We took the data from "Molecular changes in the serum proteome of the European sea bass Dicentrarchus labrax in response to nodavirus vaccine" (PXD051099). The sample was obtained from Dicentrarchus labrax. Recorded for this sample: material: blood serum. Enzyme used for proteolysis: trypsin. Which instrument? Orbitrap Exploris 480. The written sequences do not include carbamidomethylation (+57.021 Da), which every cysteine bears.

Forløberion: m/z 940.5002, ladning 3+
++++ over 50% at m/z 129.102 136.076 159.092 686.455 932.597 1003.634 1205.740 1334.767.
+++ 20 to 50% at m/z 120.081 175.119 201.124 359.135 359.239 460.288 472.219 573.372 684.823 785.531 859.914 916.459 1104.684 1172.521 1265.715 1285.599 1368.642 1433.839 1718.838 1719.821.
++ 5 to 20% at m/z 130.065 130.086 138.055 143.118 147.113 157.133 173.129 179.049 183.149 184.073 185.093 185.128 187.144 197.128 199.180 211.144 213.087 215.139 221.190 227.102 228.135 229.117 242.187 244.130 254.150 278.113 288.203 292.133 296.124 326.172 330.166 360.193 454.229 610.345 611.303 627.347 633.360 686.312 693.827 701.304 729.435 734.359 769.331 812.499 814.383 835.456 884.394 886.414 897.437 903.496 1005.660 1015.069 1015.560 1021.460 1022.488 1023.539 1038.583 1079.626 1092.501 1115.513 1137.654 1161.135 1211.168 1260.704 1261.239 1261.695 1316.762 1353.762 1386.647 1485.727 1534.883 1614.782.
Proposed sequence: GDWIKPDESSGLTVETTAFVLLTALR (99%)
Modifications: none; Formula: C127H203N31O41; Calculated monoisotopic mass: 2818.4753 Da; Error: +1.2 ppm; Intensity explained: 56%; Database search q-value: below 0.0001; Order not shown by the fragments: G1-W3, K5-S10
Fragment ions: 120.081 F immonium, 157.133 int(AL-CO), 159.092 W immonium, 173.129 int(TV-CO), 175.119 y1, 185.093 int(PD-CO), 185.128 int(AL), 187.144 int(LT-CO), 197.128 int(LT-H2O), 201.124 int(TV), 213.087 int(PD), 215.139 int(LT), 229.117 int(VE), 242.187 int(IK), 288.203 y2, 330.166 int(TVE), 359.135 b3, 359.239 y3, 460.288 y4, 472.219 b4, 573.372 y5, 684.823 b13-H2O++, 686.455 y6, 693.827 b13++, 734.359 b14-H2O++, 785.531 y7, 932.597 y8, 1003.634 y9, 1104.684 y10, 1115.513 b10, 1172.521 b11, 1205.740 y11, 1285.599 b12, 1316.762 y12-H2O, 1334.767 y12, 1368.642 b13-H2O, 1386.647 b13, 1433.839 y13, 1485.727 b14, 1534.883 y14, 1614.782 b15